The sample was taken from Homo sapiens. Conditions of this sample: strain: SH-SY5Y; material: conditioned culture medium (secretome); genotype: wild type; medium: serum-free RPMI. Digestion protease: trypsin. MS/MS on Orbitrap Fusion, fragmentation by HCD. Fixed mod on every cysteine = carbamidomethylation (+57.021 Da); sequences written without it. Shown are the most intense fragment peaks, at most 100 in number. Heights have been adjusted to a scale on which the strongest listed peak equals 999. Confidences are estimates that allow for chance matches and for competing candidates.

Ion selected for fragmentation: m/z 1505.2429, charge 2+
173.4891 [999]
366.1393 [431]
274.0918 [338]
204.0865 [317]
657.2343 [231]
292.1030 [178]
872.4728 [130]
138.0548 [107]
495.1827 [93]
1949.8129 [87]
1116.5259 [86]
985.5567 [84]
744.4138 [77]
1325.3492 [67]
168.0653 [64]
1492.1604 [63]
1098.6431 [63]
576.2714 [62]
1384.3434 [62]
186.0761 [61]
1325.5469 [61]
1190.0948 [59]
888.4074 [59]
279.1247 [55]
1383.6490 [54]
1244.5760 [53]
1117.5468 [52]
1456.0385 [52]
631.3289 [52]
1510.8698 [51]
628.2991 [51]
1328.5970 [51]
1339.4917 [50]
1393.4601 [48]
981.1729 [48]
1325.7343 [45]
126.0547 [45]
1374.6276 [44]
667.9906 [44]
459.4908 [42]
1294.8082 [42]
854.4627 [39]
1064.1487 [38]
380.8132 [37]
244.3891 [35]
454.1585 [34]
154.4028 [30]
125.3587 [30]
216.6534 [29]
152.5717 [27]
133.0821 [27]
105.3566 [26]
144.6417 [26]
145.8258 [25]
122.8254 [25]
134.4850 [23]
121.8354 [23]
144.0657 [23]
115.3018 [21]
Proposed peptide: TLM(ox)VDPSQEVQENYNFLLQLQEELL (prob. 90%)
Mods: oxidation on M3
Calculated monoisotopic mass: 3008.4689 Da
Mass error: +0.8 ppm
Intensity explained: 14%
Cleavages seen: 9 of 24
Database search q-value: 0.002
Order taken from the database: T1-D5, P6-Q8, E9-V10, E12-F16, Q21-L25
Fragment assignments: 631.33 = y5 | 744.41 = y6 | 872.47 = y7 | 985.56 = y8 | 1098.64 = y9 | 576.27 = b5 | 888.41 = b8 | 1116.53 = b10 | 1244.58 = b11 | 854.46 = y7-H2O